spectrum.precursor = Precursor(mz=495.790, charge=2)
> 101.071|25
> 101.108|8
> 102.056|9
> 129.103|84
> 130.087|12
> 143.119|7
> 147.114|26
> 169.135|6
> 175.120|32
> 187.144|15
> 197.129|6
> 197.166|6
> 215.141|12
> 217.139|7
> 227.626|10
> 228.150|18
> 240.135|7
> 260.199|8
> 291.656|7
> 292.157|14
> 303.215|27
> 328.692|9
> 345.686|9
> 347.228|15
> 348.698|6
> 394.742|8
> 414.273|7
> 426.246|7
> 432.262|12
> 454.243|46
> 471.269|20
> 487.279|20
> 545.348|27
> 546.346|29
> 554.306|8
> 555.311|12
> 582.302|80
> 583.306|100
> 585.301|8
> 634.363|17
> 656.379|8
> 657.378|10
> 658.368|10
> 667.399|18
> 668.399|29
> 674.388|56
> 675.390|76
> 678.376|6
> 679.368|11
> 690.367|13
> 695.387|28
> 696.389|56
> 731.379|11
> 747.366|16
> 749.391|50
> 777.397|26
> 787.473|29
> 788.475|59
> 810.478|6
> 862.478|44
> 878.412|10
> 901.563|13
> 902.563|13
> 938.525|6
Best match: KLDGMVSLK
Confidence: secure, 99%
PTMs: none | Elemental formula: C43H79N11O13S | Explained intensity: 22% | Cleavages seen: 6 of 8 | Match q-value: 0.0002
Interpreted peaks:
> 101.071|25 n/a
> 101.108|8 a1
> 102.056|9 n/a
> 129.103|84 y1-H2O
> 130.087|12 y1-NH3
> 143.119|7 n/a
> 147.114|26 y1
> 169.135|6 n/a
> 175.120|32 n/a
> 187.144|15 n/a
> 197.129|6 n/a
> 197.166|6 n/a
> 215.141|12 y4-NH3++
> 217.139|7 n/a
> 227.626|10 n/a
> 228.150|18 n/a
> 240.135|7 n/a
> 260.199|8 y2
> 291.656|7 n/a
> 292.157|14 n/a
> 303.215|27 n/a
> 328.692|9 n/a
> 345.686|9 n/a
> 347.228|15 y3
> 348.698|6 n/a
> 394.742|8 n/a
> 414.273|7 n/a
> 426.246|7 n/a
> 432.262|12 n/a
> 454.243|46 n/a
> 471.269|20 n/a
> 487.279|20 prec-NH3++
> 545.348|27 n/a
> 546.346|29 n/a
> 554.306|8 n/a
> 555.311|12 n/a
> 582.302|80 n/a
> 583.306|100 n/a
> 585.301|8 n/a
> 634.363|17 y6
> 656.379|8 n/a
> 657.378|10 n/a
> 658.368|10 n/a
> 667.399|18 n/a
> 668.399|29 n/a
> 674.388|56 n/a
> 675.390|76 n/a
> 678.376|6 n/a
> 679.368|11 n/a
> 690.367|13 n/a
> 695.387|28 n/a
> 696.389|56 n/a
> 731.379|11 b7
> 747.366|16 n/a
> 749.391|50 y7
> 777.397|26 n/a
> 787.473|29 n/a
> 788.475|59 n/a
> 810.478|6 n/a
> 862.478|44 y8
> 878.412|10 n/a
> 901.563|13 n/a
> 902.563|13 n/a
> 938.525|6 n/a
Looks chimeric with: RAPEQIIELEKR [z=3] - y1 at 175.120; y2 at 303.215; y3 at 432.262; b4 at 454.243; y4 at 545.348; b5 at 582.302; y5 at 674.388; b6 at 695.387; y6 at 787.473

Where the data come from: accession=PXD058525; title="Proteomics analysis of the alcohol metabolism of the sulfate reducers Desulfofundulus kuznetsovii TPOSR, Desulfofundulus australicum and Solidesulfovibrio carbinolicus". Sample details: material: cells; genotype: wild type; treatment: electron donor: ethanol; dose: 20 mM; medium: sulfate basal medium with cobalt and vitamin B12; time: mid-exponential phase. Digestion protease: trypsin. Recorded with HCD fragmentation (instrument: Orbitrap Exploris 480).